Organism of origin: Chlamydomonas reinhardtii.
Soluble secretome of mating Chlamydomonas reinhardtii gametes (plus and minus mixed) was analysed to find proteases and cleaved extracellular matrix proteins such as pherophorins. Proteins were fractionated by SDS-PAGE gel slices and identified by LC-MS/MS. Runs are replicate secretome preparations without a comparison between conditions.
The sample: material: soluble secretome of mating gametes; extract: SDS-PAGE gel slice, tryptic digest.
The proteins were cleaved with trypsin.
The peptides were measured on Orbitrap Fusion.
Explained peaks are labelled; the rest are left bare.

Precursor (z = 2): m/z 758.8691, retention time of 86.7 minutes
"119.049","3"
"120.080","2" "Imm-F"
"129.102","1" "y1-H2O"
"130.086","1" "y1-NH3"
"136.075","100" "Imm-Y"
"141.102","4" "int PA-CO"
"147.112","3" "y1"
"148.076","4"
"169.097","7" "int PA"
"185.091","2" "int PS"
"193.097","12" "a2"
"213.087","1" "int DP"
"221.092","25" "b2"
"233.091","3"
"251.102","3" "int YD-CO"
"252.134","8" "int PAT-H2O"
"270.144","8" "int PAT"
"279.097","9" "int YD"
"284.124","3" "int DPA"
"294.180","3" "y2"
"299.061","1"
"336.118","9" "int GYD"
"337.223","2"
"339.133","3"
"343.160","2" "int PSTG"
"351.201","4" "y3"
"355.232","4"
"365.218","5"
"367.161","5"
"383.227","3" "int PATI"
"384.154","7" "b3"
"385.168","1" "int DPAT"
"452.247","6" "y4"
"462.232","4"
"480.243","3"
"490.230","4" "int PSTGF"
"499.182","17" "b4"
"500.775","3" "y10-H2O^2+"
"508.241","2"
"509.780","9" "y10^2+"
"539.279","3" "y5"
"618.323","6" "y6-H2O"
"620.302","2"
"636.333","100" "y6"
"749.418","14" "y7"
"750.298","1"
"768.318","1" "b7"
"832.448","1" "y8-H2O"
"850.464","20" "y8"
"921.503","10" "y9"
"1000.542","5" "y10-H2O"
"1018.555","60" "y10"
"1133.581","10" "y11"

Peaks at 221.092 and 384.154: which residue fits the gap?
A difference of 163.062 is observed; it matches tyrosine (Y), residue mass 163.063.

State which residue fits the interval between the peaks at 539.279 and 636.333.
A difference of 97.054 is observed; it matches proline (P), residue mass 97.053.

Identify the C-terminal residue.
Lysine (K).

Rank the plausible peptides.
YGYDPATIPSTGFK [almost certain, 99%]

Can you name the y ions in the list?
y1, y2, y3, y4, y5, y6, y7, y8, y9, y10 and y11.

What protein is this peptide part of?
Uncharacterized protein (CHLRE_09g387949v5, A8J135), residues 243 to 256.

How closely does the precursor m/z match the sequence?
Compared with the calculated m/z (758.8696), the error amounts to -0.6 ppm.

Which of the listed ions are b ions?
b2, b3, b4 and b7.